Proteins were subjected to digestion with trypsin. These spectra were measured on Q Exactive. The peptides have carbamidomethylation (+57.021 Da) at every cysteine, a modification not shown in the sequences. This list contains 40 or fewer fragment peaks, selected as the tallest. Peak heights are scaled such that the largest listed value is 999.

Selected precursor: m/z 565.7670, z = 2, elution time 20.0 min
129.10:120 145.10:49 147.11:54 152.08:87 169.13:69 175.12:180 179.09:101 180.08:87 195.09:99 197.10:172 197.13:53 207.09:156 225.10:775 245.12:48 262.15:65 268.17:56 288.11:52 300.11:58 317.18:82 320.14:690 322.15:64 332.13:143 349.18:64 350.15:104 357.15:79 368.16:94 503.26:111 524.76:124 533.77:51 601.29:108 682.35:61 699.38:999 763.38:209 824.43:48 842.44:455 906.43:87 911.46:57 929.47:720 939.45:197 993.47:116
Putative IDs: {"HSE(me)PVAM(ox)SSR": "very likely, 90%"}
Modified residues: methylation on E3 and oxidation on M7 | Calculated mass: 1129.5186 Da | Precursor mass error: +0.7 ppm | Cleavages seen: 6 of 9 | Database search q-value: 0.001 | Observed mass: 1129.519 Da | Order not shown by the fragments: P4-M7
Peak identities:
175.12: y1
197.10: a2
207.09: b2-H2O
225.10: b2
245.12: y2-NH3
262.15: y2
268.17: int PVA
349.18: y3
350.15: b3-H2O
368.16: b3
533.77: parent-CH4SO++
699.38: y7-CH4SO
763.38: y7
842.44: y8-CH4SO
906.43: y8
929.47: y9-CH4SO
993.47: y9